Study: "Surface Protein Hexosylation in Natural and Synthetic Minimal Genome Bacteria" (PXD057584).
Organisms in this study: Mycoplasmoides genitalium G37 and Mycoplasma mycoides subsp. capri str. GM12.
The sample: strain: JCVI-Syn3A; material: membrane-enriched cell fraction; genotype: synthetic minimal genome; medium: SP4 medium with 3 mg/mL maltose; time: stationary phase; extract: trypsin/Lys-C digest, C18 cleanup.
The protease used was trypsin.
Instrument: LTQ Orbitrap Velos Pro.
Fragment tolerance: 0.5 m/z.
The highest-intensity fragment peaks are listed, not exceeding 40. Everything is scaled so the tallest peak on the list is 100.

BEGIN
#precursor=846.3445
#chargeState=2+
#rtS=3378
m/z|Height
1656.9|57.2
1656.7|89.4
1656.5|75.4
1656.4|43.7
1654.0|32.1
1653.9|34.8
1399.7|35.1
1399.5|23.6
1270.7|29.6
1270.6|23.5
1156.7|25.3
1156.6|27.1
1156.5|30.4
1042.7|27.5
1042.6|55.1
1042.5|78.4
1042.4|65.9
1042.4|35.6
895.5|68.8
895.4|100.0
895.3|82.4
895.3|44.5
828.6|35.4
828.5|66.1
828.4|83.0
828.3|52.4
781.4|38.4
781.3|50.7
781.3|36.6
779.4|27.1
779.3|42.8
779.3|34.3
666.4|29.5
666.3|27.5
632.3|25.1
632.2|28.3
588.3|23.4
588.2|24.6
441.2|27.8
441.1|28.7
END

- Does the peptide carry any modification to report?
  No, none.

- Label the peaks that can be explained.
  [(666.4, "y5"), (781.3, "y6"), (895.4, "y7"), (1042.5, "y8"), (1156.5, "y9"), (1270.7, "y10"), (1399.7, "y11"), (632.2, "b5-H2O"), (779.3, "b6-H2O")]

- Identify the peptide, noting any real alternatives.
  EYENNFNDFENEK [99%]

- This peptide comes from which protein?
  Transcription termination/antitermination protein NusA (nusA, A0AAE2EJ23, Mycoplasma mycoides), residues 436 to 448.

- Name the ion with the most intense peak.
  At m/z 895.4 the ion is y7, which denotes the last 7 residues (NDFENEK), charge 1+.